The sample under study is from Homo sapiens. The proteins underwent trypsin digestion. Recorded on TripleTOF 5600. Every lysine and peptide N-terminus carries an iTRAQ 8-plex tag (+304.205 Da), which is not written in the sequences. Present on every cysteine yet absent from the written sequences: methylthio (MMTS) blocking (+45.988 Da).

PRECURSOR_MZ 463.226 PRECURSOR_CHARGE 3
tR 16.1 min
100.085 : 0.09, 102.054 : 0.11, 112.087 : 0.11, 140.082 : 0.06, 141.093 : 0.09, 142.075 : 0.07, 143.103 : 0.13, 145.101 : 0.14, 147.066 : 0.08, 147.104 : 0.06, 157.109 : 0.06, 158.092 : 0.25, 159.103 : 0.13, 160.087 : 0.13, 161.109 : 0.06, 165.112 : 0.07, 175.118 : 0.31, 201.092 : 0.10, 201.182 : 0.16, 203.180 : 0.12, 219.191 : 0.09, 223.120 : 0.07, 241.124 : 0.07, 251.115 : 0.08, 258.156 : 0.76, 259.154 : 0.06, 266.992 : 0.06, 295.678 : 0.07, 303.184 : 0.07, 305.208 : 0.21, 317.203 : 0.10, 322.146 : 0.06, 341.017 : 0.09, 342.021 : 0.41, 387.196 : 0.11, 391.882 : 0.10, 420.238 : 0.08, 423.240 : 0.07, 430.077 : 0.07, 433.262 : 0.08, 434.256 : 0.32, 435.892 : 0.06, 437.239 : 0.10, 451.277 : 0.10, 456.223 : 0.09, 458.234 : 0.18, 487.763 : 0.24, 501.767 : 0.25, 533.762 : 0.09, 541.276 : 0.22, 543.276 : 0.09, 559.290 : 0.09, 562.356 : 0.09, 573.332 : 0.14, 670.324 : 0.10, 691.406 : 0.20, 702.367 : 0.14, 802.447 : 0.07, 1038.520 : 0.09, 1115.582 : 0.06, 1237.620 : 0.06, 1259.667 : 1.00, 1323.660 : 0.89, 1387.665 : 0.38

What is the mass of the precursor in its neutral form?
That works out to 1386.656 Da: (m/z − 1.00728) × 3.

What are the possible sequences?
1) EREM[+15.9949]AEM[+15.9949]R 95%

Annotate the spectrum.
175.118 y1, 434.256 b1, 295.678 b2²⁺, 533.762 b6²⁺, 157.109 y1-H2O, 158.092 y1-NH3, 258.156 y2-CH4SO, 387.196 y3-CH4SO, 458.234 y4-CH4SO, 573.332 b2-NH3, 702.367 b3-NH3, 562.356 a2, 691.406 a3, 1387.665 precursor, 102.054 immonium E, 112.087 immonium R-NH3